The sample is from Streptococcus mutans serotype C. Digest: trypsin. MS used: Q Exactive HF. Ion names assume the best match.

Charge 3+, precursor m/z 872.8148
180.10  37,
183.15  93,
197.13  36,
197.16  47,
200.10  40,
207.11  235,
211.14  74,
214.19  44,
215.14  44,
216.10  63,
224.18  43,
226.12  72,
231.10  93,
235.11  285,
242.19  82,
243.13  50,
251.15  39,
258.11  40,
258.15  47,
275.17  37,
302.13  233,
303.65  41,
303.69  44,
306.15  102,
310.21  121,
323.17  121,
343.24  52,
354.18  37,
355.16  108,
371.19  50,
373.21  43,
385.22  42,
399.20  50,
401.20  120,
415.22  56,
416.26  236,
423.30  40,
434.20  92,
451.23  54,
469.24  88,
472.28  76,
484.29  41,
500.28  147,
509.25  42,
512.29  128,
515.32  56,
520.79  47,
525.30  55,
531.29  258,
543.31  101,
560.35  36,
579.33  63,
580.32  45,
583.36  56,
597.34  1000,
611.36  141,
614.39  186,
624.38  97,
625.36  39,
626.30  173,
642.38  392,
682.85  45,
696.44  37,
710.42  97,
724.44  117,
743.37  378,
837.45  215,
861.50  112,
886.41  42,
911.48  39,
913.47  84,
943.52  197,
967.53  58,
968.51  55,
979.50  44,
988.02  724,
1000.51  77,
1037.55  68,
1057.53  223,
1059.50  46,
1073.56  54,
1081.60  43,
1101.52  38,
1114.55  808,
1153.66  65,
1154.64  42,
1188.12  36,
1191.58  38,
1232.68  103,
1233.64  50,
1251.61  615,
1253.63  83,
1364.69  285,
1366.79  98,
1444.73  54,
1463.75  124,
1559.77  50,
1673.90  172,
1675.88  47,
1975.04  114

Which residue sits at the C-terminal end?
Arginine, symbol R.

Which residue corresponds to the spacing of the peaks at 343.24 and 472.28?
Difference 129.04, in line with glutamate (E) (residue mass 129.04).

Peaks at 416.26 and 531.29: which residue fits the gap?
The spacing comes out at 115.03. That corresponds to aspartate (D), residue mass 115.03.

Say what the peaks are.
183.15  PI-CO internal
197.13  VP internal
211.14  PI internal
214.19  a2
215.14  LT internal
224.18  b2-H2O
231.10  TE internal
242.19  b2
251.15  LH internal
258.15  SGI internal
302.13  TEA internal
310.21  PIV internal
343.24  b3
399.20  PGFP internal
401.20  TEAV internal
415.22  LTEA internal
416.26  y3
423.30  PIVL internal
472.28  b4
512.29  PGFPI internal
515.32  a5
520.79  b10++
525.30  b5-H2O
531.29  y4
543.31  b5
560.35  PIVLH internal
611.36  PGFPIV internal
614.39  a6
624.38  b6-H2O
626.30  y12++
642.38  b6
682.85  y13++
743.37  y6
837.45  y16++
913.47  y8
943.52  b9
979.50  y19-NH3++
988.02  y19++
1000.51  y9
1037.55  y20++
1057.53  y10
1114.55  y11
1153.66  b11
1188.12  y23++
1251.61  y12
1364.69  y13
1463.75  y14
1673.90  y16
1975.04  y19

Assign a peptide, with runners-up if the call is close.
{"KLTEAVPGFPIVLHGGSGIPDDQIR": "strong"}
Likely interfering peptide: SFAQPQESTTLESQLEQLPPQQK/3 at m/z 872.10, with b2 235.11, y2 275.17, b3 306.15, b4 434.20, y4 500.28, y5 597.34, y6 710.42